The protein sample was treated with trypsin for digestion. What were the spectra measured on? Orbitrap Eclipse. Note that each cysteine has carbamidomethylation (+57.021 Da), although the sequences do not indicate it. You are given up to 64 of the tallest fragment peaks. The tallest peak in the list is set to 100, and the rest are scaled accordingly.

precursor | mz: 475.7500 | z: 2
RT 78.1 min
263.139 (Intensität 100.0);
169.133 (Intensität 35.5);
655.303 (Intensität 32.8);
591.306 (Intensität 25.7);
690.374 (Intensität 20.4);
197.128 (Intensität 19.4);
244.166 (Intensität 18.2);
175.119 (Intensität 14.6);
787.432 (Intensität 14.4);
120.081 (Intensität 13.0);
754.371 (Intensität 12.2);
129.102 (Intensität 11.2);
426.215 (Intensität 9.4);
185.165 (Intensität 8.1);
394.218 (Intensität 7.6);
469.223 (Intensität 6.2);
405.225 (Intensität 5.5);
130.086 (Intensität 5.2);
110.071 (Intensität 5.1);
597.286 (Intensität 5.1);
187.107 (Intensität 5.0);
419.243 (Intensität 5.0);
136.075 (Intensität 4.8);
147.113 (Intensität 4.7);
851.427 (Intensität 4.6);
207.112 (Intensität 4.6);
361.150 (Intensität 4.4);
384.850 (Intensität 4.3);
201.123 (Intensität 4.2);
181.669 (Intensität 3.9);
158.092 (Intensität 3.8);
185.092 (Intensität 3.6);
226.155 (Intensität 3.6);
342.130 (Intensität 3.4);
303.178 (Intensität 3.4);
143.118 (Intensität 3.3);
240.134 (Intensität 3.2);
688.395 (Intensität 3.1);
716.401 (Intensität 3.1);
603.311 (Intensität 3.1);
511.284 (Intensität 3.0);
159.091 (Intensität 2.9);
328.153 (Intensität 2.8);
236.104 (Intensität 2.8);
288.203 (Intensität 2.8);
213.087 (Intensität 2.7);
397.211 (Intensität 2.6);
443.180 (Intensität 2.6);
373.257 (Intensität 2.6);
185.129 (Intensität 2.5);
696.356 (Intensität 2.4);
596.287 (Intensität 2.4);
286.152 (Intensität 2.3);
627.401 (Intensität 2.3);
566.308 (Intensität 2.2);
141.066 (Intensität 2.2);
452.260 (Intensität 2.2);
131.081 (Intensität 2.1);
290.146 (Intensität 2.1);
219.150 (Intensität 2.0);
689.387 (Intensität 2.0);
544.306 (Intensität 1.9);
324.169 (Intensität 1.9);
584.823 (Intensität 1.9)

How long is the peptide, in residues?
Number of residues: 7.

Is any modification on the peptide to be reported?
Modified: yes (oxidation on M6).

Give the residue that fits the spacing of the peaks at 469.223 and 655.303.
Gap 186.080: tryptophan (W), residue mass 186.079.

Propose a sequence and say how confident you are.
1. VPVWFM[Oxidation]R (firm)

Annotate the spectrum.
175.119	y1
469.223	y3
655.303	y4
328.153	y4(2+)
754.371	y5
851.427	y6
426.215	y6(2+)
197.128	b2
158.092	y1-NH3
405.225	y3-CH4SO
591.306	y4-CH4SO
690.374	y5-CH4SO
394.218	y6-CH4SO(2+)
169.133	a2
120.081	immonium F
159.091	immonium W

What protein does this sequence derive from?
Uroporphyrinogen decarboxylase (hemE, P9WFE1), residues 24 to 30.